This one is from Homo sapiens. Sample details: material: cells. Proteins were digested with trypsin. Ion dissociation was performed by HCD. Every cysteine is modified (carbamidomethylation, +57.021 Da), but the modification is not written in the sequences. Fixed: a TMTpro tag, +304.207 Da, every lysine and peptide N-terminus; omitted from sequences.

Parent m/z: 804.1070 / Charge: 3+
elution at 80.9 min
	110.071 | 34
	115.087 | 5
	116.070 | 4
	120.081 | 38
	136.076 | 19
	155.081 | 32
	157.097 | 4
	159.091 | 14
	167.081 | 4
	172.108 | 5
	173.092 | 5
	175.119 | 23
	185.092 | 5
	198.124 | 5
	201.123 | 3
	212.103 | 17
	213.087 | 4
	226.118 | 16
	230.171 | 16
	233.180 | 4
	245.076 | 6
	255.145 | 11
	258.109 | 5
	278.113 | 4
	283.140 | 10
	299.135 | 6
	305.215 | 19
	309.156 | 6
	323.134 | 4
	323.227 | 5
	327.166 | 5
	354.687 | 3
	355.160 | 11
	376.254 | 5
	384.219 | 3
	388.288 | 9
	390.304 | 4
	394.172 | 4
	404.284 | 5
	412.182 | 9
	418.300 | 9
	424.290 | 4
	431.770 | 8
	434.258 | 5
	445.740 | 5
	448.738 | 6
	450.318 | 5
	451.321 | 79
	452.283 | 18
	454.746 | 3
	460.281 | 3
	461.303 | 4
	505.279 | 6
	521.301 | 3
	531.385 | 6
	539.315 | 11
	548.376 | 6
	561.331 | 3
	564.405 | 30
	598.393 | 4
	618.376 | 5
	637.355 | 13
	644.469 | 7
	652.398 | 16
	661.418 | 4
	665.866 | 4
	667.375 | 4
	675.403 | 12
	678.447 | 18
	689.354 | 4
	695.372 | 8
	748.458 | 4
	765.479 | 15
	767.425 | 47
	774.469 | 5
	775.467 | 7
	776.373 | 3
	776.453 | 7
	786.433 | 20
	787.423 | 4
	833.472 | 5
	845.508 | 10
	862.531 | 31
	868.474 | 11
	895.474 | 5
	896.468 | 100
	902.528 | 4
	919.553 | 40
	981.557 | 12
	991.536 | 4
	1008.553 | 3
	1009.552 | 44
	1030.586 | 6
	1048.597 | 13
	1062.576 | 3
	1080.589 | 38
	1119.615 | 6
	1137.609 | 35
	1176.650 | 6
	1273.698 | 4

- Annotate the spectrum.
  F immonium (120.081), internal GP (155.081), internal PS-CO (157.097), internal PS-H2O (167.081), internal PS (185.092), internal SL (201.123), internal GPG (212.103), internal AGP (226.118), internal DE (245.076), internal GAE (258.109), internal AGPG (283.140), internal PSN (299.135), intact tag (305.215), internal PGAE (355.160), internal PGAEG (412.182), a1 (424.290), y5++ (431.770), y1 (451.321), b1 (452.283), y6++ (460.281), b2-H2O (521.301), b2 (539.315), y2 (564.405), y10++ (637.355), b3 (652.398), y3-NH3 (661.418), y11++ (665.866), y3 (678.447), y4-NH3 (748.458), y4 (765.479), b4 (767.425), y5-NH3 (845.508), y5 (862.531), a5 (868.474), b5 (896.468), y6-NH3 (902.528), y6 (919.553), a6 (981.557), b6-H2O (991.536), b6 (1009.552), y7-H2O (1030.586), y7 (1048.597), b7-H2O (1062.576), b7 (1080.589), b8 (1137.609), y9 (1176.650), y10 (1273.698)

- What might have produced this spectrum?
  FSLDELAGPGAEGPSNLK
Assignment confidence: 99%

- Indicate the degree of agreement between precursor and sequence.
  The mass error is -1.9 ppm, as the calculated m/z is 804.1085.

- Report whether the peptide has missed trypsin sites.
  It has none.

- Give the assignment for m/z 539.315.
  m/z 539.315, ion b2, the first 2 residues (FS), charge 1+.